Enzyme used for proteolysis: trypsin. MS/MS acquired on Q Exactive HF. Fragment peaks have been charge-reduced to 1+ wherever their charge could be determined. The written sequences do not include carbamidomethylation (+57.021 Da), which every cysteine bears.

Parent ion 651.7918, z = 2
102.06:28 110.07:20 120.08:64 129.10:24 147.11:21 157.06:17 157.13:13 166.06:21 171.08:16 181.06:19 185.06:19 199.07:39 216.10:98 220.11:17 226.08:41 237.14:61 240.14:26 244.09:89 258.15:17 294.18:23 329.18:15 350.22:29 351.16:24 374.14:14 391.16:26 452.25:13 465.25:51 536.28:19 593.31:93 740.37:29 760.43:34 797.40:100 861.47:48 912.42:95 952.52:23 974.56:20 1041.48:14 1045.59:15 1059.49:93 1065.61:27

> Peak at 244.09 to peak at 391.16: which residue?
It works out to 147.07, which fits phenylalanine (F) (residue mass 147.07).

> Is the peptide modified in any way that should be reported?
No, none.

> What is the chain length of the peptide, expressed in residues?
It contains 12 residues.

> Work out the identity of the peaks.
ion	m/z
y(8)	797.40
a(2)	216.10
y(9)	912.42
y(6)	593.31
y(10)	1059.49
b(2)	244.09
immonium F	120.08
y(4)	465.25
b(2)-H2O	226.08
y(7)	740.37
immonium E	102.06
b(3)	391.16
y(1)-H2O	129.10
y(2)	294.18
y(1)	147.11
y(5)	536.28
b(3)-NH3	374.14
y(10)-H2O	1041.48

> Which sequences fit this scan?
NEFDGFGAGNFK (prob. 99%)

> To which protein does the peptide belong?
4-hydroxyphenylpyruvate dioxygenase (VDGE_03922, A0A366NJW7), residues 397 to 408 (not unique: other genes encoding it, 1).

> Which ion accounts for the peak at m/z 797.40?
The annotation at m/z 797.40 is y(8), which stands for the last 8 residues (GFGAGNFK), charge 1+.

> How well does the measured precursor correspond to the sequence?
That is an error of +1.1 ppm, since the calculated m/z is 651.7911.